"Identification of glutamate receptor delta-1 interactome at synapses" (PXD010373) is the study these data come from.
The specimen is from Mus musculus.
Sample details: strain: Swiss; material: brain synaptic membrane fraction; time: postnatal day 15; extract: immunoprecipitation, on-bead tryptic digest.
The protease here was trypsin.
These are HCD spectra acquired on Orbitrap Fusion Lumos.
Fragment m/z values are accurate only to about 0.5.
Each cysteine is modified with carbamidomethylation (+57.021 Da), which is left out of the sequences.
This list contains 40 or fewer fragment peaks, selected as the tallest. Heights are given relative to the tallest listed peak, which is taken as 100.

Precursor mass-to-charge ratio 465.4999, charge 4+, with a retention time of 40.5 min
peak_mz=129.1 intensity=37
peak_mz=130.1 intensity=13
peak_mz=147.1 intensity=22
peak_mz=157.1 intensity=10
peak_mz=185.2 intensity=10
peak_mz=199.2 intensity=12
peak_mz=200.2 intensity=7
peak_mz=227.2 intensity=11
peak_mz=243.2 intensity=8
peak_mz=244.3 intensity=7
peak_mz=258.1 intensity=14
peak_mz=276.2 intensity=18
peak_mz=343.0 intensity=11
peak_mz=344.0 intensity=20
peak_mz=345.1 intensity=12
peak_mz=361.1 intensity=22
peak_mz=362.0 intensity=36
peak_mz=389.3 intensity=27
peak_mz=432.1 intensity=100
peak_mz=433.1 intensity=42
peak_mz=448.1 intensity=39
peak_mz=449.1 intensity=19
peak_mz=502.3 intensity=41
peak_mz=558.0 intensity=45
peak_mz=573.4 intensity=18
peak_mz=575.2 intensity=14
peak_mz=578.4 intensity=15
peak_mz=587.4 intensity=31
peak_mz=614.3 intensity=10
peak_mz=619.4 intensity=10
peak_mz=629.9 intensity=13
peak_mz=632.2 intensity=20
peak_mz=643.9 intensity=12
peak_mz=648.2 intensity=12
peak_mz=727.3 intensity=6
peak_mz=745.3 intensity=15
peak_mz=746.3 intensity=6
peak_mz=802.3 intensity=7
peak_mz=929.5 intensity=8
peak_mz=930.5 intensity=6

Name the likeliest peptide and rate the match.
1) KSEDDGIGKENLAILEK | 99%

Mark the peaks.
558.0 → y10^2
502.3 → y4
129.1 → y1-H2O
587.4 → b11^2
389.3 → y3
147.1 → y1
344.0 → y6^2
632.2 → b6
276.2 → y2
573.4 → y5
745.3 → b7
578.4 → b11-H2O^2
258.1 → y2-H2O
575.2 → b5
643.9 → b12^2
614.3 → b6-H2O or y11^2
929.5 → y8
802.3 → b8
930.5 → b9
746.3 → b7+i